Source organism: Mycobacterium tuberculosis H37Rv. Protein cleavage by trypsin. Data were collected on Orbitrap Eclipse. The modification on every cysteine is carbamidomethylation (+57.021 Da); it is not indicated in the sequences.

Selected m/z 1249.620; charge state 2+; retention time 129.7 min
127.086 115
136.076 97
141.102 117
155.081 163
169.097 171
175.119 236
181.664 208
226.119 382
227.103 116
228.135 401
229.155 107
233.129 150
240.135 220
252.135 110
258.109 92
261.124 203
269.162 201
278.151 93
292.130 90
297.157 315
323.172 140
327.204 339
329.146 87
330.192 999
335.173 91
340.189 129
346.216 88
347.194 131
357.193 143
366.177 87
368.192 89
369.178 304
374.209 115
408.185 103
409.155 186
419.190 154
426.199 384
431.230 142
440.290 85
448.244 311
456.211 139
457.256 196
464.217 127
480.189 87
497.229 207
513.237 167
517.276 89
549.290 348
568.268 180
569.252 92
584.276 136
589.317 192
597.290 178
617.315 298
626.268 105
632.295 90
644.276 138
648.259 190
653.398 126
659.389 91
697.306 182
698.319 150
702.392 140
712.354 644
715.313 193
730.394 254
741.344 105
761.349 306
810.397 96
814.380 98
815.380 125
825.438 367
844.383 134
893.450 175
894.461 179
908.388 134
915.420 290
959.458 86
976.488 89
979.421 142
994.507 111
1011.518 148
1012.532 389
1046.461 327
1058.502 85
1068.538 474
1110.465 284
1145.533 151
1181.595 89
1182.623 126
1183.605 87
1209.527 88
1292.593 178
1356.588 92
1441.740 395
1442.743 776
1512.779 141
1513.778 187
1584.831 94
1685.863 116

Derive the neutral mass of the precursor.
It is 2497.225 Da, since (m/z − 1.00728) × 2 gives that value.

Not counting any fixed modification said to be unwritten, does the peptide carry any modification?
No, none.

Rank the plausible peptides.
GPAAESMAVTAAPYIGWLYTTAEK (near certain)

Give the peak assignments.
* 127.086 = a2
* 136.076 = Y immonium
* 155.081 = b2
* 226.119 = b3
* 240.135 = internal PAA
* 269.162 = a4
* 297.157 = b4
* 347.194 = y3
* 357.193 = internal IGW
* 369.178 = internal PAAE
* 374.209 = internal PYI
* 408.185 = b5-H2O
* 426.199 = b5
* 431.230 = internal PYIG
* 448.244 = y4
* 456.211 = internal PAAES
* 513.237 = b6
* 549.290 = y5
* 617.315 = internal PYIGW
* 626.268 = b7-H2O
* 644.276 = b7
* 697.306 = b8-H2O
* 712.354 = y6
* 715.313 = b8
* 730.394 = internal PYIGWL
* 814.380 = b9
* 825.438 = y7
* 915.420 = b10
* 1011.518 = y8
* 1068.538 = y9
* 1441.740 = y12
* 1512.779 = y13
* 1513.778 = y13 M+1